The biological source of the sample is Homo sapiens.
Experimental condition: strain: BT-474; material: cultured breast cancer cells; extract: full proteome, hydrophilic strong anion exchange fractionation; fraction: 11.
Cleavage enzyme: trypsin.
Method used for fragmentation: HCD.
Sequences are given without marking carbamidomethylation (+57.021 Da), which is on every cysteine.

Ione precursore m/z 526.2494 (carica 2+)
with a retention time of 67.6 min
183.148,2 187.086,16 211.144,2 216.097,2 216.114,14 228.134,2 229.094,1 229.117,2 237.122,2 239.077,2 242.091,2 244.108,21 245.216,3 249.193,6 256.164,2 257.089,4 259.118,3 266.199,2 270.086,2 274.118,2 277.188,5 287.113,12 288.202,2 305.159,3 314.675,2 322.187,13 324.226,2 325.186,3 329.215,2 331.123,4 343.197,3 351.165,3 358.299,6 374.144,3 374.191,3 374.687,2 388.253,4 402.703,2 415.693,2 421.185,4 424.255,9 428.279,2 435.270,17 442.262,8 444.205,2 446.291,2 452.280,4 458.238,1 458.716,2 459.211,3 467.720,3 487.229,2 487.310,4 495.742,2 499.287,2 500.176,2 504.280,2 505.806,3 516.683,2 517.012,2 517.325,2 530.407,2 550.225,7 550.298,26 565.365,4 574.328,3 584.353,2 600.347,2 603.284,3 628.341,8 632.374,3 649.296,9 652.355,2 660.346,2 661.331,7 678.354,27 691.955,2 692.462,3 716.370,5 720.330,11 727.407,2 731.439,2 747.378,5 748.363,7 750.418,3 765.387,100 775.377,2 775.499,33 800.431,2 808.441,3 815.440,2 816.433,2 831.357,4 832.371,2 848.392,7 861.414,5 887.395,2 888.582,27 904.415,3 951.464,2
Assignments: a2 (259.12) | b2 (287.11) | y2-17 (305.16) | y2 (322.19) | int(SQD) (331.12) | b3 (374.14) | y6-18^2+ (374.19) | y6-17^2+ (374.69) | y3 (435.27) | int(SQDL) (444.21) | y7-17^2+ (467.72) | y4 (550.30) | y5-18 (660.35) | y5-17 (661.33) | y5 (678.35) | y6-18 (747.38) | y6-17 (748.36) | y6 (765.39) | y7 (951.46)
Ranked matches:
- (+43.01)-GWSQDLFR | high, 99%
Modifications: carbamylation on the N-terminus
Theoretical neutral mass: 1050.4883 Da
Mass error: -3.8 ppm
From protein: NADH dehydrogenase [ubiquinone] 1 alpha subcomplex assembly factor 2 (NDUFAF2, Q8N183)
Measured neutral mass: 1050.484 Da